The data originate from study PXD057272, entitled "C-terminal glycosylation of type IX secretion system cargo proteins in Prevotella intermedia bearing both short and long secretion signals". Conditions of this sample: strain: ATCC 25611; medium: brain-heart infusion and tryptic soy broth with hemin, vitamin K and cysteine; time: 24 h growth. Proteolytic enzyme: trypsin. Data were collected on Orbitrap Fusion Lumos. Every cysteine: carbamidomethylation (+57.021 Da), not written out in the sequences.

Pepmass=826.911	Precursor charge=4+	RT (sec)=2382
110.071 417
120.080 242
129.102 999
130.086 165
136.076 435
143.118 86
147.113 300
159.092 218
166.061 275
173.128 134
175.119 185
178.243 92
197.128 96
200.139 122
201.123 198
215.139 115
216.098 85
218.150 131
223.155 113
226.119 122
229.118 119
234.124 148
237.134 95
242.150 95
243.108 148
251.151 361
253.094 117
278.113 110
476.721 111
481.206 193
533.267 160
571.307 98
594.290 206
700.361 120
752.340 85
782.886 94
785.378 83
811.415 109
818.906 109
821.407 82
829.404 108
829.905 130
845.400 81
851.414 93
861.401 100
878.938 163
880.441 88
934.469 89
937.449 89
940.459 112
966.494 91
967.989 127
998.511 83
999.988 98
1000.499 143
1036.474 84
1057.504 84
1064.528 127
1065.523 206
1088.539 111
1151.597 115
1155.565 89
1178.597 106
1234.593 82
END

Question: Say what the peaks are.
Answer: 147.113 y1 +K, 218.150 y2 +A, 811.415 y7, 940.459 y8 +E, 700.361 y12++, 829.404 y14++ +EE, 878.938 y15++ +V, 999.988 y17++ +NQ, 1064.528 y27+++, 251.151 b2 +IH, 481.206 b4 +DD, 594.290 b5 +I, 1065.523 b9, 533.267 b9++, 1178.597 b10 +I, 129.102 y1-H2O, 130.086 y1-NH3, 200.139 y2-H2O, 201.123 y2-NH3, 1151.597 y10-CH4SO, 934.469 y16-NH3++, 967.989 y17-CH4SO++, 880.441 b15-NH3++, 223.155 a2, 229.118 int. DI, 237.134 int. HV, 242.150 int. IQ, 243.108 int. QN, 253.094 int. HD, 110.071 immonium H, 136.076 immonium Y, 829.905 y14++ isotope

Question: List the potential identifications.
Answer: IHDDIKVEDIQNQVEEALM[Oxidation]KEGHYHVAK - 99%

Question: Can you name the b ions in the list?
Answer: b2, b4, b5, b9 and b10.

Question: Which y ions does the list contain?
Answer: y1, y2, y7, y8, y12, y14, y15, y17 and y27.

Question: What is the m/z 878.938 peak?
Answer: mz=878.938; ion=y15++; description=the last 15 residues (VEEALMKEGHYHVAK), charge 2+

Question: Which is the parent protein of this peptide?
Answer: Anaerobic ribonucleoside-triphosphate reductase (nrdD, A0A2D3N9M9), residues 50 to 77 (shared; other genes: 2).